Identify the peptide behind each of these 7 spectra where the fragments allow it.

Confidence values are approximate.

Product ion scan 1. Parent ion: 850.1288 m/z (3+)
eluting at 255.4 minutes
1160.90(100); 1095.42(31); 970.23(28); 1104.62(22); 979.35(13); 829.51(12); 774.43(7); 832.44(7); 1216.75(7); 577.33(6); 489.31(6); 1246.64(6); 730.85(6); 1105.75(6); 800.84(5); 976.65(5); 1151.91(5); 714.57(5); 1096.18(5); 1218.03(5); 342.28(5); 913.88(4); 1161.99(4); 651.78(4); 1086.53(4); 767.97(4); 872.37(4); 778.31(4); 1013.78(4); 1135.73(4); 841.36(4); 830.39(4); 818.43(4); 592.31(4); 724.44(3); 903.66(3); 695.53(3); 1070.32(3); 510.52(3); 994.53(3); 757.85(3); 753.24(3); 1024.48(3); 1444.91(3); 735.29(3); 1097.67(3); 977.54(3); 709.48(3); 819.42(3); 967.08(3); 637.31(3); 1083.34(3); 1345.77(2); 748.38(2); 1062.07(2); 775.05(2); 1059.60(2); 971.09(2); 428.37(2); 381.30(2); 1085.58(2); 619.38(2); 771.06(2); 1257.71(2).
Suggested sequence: [TMT6plex]-FLEPIFQPTPEDVTISYLPL
Estimated confidence: 90%
What each peak is:
- y3, 342.28
- y5, 592.31
- y11, 1246.64
- b3, 619.38
- b5, 829.51
- b6, 976.65
- b7, 1104.62
- b15++, 979.35
- b18++, 1160.90
- b15-H2O++, 970.23
- b17-H2O++, 1095.42
- b5 isotope, 830.39
- b6 isotope, 977.54
- b7 isotope, 1105.75

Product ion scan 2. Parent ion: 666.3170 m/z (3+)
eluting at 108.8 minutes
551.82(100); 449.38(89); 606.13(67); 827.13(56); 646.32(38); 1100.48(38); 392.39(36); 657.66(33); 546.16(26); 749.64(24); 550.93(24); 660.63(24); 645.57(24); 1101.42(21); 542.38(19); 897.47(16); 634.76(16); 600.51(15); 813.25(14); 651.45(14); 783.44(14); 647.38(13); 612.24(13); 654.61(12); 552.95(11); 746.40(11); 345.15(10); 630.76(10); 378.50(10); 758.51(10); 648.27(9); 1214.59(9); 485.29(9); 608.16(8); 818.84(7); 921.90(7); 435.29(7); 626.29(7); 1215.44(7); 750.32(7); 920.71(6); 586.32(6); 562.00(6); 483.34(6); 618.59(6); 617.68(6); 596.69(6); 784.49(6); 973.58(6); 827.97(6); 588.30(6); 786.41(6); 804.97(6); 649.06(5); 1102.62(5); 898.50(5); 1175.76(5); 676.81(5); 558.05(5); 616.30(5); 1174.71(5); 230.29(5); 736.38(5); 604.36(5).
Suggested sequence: [TMT6plex]-VGPYHNPQETYHYY
Estimated confidence: 99%
What each peak is:
- y2, 345.15
- y5, 746.40
- y8, 1100.48
- y8++, 550.93
- y9, 1214.59
- b3, 483.34
- b4, 646.32
- b5, 783.44
- b5++, 392.39
- b6, 897.47
- b6++, 449.38
- b8++, 562.00
- b9++, 626.29
- b11++, 758.51
- b12++, 827.13
- b12+++, 551.82
- b13+++, 606.13
- precursor-H2O+++, 660.63
- b4 isotope, 647.38
- b5 isotope, 784.49
- b6 isotope, 898.50
- y8 isotope, 1101.42
- y9 isotope, 1215.44

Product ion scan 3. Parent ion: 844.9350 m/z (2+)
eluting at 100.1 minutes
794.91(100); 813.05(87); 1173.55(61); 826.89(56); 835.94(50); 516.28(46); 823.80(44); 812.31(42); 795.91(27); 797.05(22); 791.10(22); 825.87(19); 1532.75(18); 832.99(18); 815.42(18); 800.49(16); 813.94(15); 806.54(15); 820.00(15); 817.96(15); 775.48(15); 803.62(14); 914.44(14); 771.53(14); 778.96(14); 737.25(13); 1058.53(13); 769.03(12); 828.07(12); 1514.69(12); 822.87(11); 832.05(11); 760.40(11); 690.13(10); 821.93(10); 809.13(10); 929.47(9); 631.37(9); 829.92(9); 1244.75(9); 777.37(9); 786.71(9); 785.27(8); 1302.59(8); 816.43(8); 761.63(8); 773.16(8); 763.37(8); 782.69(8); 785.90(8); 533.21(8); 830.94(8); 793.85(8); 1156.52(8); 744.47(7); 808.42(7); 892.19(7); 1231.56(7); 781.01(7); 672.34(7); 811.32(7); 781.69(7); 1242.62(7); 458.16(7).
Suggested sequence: [TMT6plex]-TNQVQEEN[Deamidated]EVLR
Estimated confidence: 99%
What each peak is:
- y4, 516.28
- y5, 631.37
- y6, 760.40
- y10, 1244.75
- b4, 672.34
- b5, 800.49
- b6, 929.47
- b7, 1058.53
- b8, 1173.55
- b9, 1302.59
- b11, 1514.69
- b8-NH3, 1156.52
- precursor-H2O++, 835.94

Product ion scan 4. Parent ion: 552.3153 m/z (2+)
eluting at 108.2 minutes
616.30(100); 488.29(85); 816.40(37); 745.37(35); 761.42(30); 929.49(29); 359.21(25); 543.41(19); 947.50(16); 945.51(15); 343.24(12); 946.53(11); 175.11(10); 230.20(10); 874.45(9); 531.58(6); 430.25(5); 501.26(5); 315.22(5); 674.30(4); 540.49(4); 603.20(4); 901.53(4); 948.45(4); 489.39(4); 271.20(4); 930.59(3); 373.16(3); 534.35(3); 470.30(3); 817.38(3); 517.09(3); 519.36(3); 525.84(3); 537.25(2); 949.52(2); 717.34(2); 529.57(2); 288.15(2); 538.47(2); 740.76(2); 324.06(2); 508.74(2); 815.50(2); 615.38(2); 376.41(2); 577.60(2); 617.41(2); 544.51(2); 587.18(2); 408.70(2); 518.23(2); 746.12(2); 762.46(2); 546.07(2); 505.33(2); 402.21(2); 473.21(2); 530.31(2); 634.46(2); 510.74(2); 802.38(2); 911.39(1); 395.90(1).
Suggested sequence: [TMT6plex]-LSADEALR
Estimated confidence: 99%
What each peak is:
- y1, 175.11
- y2, 288.15
- y3, 359.21
- y4, 488.29
- y5, 603.20
- y6, 674.30
- y7, 761.42
- b1, 343.24
- b2, 430.25
- b3, 501.26
- b4, 616.30
- b5, 745.37
- b6, 816.40
- b7, 929.49
- y2-NH3, 271.20
- y4-H2O, 470.30
- a1, 315.22
- a5, 717.34
- a7, 901.53
- precursor-H2O++, 543.41
- y4 isotope, 489.39
- b4 isotope, 617.41
- y7 isotope, 762.46
- b6 isotope, 817.38
- b7 isotope, 930.59

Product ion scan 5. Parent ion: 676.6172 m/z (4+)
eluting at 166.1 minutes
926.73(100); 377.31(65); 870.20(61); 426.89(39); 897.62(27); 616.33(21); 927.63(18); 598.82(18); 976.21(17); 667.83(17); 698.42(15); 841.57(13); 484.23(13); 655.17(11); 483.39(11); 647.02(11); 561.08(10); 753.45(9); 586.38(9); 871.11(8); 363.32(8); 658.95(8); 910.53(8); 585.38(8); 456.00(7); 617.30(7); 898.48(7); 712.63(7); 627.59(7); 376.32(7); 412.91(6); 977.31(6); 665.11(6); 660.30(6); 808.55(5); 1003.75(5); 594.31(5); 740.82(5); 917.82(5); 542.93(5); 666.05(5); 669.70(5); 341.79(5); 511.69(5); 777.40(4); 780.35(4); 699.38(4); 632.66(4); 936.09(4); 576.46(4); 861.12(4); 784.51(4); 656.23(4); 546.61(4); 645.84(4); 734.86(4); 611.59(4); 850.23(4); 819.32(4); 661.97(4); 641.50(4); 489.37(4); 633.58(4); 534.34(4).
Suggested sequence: [TMT6plex]-SLGEHVIGEEDRELPDLTPVLR
Estimated confidence: 99%
What each peak is:
- y4, 484.23
- y5, 585.38
- y6, 698.42
- y8, 910.53
- y11++, 655.17
- y14++, 841.57
- y15++, 870.20
- y16++, 926.73
- y17++, 976.21
- b4, 616.33
- b5, 753.45
- b5++, 377.31
- b6++, 426.89
- b7++, 483.39
- b13+++, 561.08
- b14++, 897.62
- b14+++, 598.82
- b4 isotope, 617.30
- y6 isotope, 699.38

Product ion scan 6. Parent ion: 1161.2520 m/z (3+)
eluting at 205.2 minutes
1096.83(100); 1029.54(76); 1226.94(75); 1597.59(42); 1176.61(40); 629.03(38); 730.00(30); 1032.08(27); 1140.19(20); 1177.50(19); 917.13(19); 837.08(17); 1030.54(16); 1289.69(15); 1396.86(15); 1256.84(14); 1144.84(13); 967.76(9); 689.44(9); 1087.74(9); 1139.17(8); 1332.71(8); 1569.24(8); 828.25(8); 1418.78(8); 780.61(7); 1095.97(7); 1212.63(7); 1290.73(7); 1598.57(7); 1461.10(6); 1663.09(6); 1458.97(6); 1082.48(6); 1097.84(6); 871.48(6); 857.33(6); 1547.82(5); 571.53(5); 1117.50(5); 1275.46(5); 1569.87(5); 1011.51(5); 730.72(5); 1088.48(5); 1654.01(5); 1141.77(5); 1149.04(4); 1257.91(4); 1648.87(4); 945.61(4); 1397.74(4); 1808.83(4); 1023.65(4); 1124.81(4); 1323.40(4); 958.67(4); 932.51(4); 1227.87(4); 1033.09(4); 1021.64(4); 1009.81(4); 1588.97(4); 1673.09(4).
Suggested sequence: [TMT6plex]-DLLNK[TMT6plex]VDSDTLC[Carbamidomethyl]TEEIFPNEGAGTDLR at M+1
Estimated confidence: 80%
What each peak is:
- y7, 689.44
- y9, 932.51
- y10, 1029.54
- y11, 1176.61
- y12, 1289.69
- y13, 1418.78
- y14, 1547.82
- y15, 1648.87
- y16, 1808.83
- b6, 1141.77
- b7, 1256.84
- b7++, 629.03
- b9, 1458.97
- b9++, 730.00
- b10++, 780.61
- b11, 1673.09
- b11++, 837.08
- b12++, 917.13
- b13++, 967.76
- b14++, 1032.08
- b15++, 1096.83
- b17++, 1226.94
- b18++, 1275.46
- b20++, 1396.86
- b25++, 1597.59
- b26++, 1654.01
- y10-H2O, 1011.51
- b6-NH3, 1124.81
- b13-H2O++, 958.67
- b15-H2O++, 1087.74
- y10 isotope, 1030.54
- y11 isotope, 1177.50
- b7 isotope, 1257.91
- y12 isotope, 1290.73

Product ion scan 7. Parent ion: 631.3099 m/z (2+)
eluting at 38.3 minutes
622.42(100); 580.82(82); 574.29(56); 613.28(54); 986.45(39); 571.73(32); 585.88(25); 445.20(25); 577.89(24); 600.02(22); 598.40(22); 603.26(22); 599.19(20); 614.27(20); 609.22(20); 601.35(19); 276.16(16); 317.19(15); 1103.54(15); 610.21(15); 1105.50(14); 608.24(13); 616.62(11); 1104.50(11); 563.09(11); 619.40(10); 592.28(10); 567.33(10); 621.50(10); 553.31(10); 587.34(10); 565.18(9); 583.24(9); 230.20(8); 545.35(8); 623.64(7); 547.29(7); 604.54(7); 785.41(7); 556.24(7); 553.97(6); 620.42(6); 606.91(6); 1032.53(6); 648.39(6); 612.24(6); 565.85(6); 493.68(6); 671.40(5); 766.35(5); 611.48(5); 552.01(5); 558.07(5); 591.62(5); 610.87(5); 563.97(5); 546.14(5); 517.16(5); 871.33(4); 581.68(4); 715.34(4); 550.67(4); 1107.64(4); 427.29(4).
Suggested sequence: [TMT6plex]-SC[Carbamidomethyl]HTGVDRT
Estimated confidence: 99%
What each peak is:
- y2, 276.16
- y5, 547.29
- y6, 648.39
- y7, 785.41
- b1, 317.19
- b4, 715.34
- b6, 871.33
- b7, 986.45
- b8++, 571.73
- precursor-H2O++, 622.42

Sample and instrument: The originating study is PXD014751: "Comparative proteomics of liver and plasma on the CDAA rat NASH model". This sample is of Rattus norvegicus origin. Recorded for this sample: strain: Han Wistar (RjHan:WI); time: 12 weeks on diet; diet: CDAA and CSAA animals mixed in one TMT plex. Protease for the digest: trypsin. Instrument = Orbitrap Fusion Lumos; fragmentation = CID. Expect fragment mass errors of up to 0.5 m/z.